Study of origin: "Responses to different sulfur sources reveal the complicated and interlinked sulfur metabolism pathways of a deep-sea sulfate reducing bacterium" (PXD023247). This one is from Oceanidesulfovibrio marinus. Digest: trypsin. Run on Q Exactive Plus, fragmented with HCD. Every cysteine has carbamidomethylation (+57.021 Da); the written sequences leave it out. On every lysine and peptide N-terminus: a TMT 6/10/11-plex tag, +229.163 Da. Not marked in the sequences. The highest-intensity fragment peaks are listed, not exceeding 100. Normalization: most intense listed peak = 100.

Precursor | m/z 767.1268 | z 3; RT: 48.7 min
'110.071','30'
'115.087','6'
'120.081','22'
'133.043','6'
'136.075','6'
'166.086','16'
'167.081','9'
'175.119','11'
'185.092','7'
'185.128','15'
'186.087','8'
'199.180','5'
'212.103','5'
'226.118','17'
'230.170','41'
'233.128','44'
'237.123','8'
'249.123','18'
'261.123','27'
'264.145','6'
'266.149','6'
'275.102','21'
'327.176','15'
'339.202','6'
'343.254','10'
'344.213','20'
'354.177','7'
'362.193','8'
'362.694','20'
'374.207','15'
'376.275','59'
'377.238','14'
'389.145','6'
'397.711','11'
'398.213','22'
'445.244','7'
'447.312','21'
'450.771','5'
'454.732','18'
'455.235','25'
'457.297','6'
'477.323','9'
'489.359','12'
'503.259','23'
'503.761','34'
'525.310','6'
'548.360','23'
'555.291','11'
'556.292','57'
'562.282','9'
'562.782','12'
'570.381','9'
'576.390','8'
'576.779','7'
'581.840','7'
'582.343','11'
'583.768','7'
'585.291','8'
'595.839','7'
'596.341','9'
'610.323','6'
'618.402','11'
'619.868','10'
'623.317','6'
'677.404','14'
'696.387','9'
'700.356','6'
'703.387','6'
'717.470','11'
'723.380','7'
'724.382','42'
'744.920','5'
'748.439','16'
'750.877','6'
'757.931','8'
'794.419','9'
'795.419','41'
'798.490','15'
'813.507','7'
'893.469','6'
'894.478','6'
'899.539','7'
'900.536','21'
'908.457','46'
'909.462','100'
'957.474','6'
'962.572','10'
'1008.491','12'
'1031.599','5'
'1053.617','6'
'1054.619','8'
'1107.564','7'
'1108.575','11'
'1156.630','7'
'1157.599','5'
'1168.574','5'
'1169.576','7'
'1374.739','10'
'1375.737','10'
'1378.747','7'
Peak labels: 376.275 y1 +K; 489.359 y2 +I; 618.402 y3 +E; 717.470 y4 +V; 962.572 y7 +SSA; 343.254 b1 +L; 813.507 b5; 900.536 b6 +S; 230.170 intact tag
Proposed sequence: LTLQQSPQLVSSAVEIK
Probability: 0.90
Formula: C97[13C]8H181N23[15N]2O31
Mass error: +0.9 ppm
Order not shown by the fragments: T2-Q5, P7-V10, S11-A13
Apparently also in the isolation window: INIIDTPGHVDFTIEVER (3+), giving 175.119 y1; 457.297 b2; 570.381 b3; 798.490 b5; 893.469 y7; 899.539 b6; 1053.617 b8; 1107.564 y9